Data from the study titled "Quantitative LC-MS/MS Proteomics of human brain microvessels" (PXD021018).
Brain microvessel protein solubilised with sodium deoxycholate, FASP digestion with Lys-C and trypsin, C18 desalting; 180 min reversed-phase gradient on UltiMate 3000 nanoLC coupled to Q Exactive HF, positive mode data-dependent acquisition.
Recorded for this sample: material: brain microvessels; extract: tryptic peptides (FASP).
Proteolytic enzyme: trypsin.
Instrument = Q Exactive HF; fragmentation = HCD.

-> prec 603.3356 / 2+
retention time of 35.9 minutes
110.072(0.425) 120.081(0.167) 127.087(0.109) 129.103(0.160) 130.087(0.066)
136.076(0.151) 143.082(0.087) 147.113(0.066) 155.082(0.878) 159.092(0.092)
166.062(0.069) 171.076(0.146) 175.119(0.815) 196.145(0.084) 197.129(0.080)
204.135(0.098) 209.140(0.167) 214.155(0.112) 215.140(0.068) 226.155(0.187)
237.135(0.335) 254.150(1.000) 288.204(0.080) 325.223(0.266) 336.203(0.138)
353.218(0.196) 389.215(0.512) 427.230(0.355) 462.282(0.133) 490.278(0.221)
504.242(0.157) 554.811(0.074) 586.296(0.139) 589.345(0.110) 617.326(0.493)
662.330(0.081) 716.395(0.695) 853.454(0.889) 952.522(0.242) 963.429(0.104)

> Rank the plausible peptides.
PGVVHVIDVDR
Assignment confidence: almost certain
Close rivals: none in contention

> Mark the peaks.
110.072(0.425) [imm H] 120.081(0.167) [?] 127.087(0.109) [a2] 129.103(0.160) [?] 130.087(0.066) [?]
136.076(0.151) [?] 143.082(0.087) [?] 147.113(0.066) [?] 155.082(0.878) [b2] 159.092(0.092) [?]
166.062(0.069) [?] 171.076(0.146) [?] 175.119(0.815) [y1] 196.145(0.084) [?] 197.129(0.080) [?]
204.135(0.098) [?] 209.140(0.167) [VH-CO internal] 214.155(0.112) [?] 215.140(0.068) [?] 226.155(0.187) [a3]
237.135(0.335) [VH internal] 254.150(1.000) [b3] 288.204(0.080) [?] 325.223(0.266) [a4] 336.203(0.138) [VVH internal]
353.218(0.196) [b4] 389.215(0.512) [y3] 427.230(0.355) [y7^2] 462.282(0.133) [a5] 490.278(0.221) [b5]
504.242(0.157) [y4] 554.811(0.074) [y10^2] 586.296(0.139) [?] 589.345(0.110) [b6] 617.326(0.493) [y5]
662.330(0.081) [?] 716.395(0.695) [y6] 853.454(0.889) [y7] 952.522(0.242) [y8] 963.429(0.104) [?]

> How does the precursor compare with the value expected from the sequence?
Against the calculated m/z of 603.3355, the error is +0.2 ppm.